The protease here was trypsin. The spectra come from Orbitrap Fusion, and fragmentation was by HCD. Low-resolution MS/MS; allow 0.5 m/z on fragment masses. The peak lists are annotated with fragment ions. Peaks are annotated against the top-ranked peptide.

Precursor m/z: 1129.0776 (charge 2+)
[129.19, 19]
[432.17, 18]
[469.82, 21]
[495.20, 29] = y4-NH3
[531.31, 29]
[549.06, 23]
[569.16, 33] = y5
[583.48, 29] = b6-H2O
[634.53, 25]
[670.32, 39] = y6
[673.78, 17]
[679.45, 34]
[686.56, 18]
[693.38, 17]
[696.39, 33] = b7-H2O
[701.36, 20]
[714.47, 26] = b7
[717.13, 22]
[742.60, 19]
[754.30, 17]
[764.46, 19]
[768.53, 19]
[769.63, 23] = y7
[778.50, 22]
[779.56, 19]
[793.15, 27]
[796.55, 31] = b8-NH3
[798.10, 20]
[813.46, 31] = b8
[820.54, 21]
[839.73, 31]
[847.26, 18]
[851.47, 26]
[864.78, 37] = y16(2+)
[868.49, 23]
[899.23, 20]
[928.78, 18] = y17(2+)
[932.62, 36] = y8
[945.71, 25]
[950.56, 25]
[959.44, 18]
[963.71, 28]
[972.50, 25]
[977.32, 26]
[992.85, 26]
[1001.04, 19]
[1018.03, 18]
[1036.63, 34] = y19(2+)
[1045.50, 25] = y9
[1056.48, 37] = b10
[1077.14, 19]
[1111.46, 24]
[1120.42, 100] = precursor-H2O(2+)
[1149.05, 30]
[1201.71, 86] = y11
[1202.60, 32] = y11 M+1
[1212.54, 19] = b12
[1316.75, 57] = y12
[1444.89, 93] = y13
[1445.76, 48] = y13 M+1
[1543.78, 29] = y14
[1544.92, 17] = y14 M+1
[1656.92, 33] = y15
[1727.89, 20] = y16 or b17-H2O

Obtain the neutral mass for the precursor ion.
Neutral mass: 2256.141 Da; formula: (m/z − 1.00728) × 2.

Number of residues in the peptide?
Peptide length = 21 residues.

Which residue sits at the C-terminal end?
R, that is, arginine.

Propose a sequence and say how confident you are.
GQESQALVKDGVLYVTGSYSR (confident, 99%)

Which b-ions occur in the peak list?
b7, b8, b10 and b12.

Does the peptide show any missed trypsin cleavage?
The number of missed sites is 1: after K9.

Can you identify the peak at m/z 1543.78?
The annotation at m/z 1543.78 is y14, which stands for the last 14 residues (VKDGVLYVTGSYSR), charge 1+.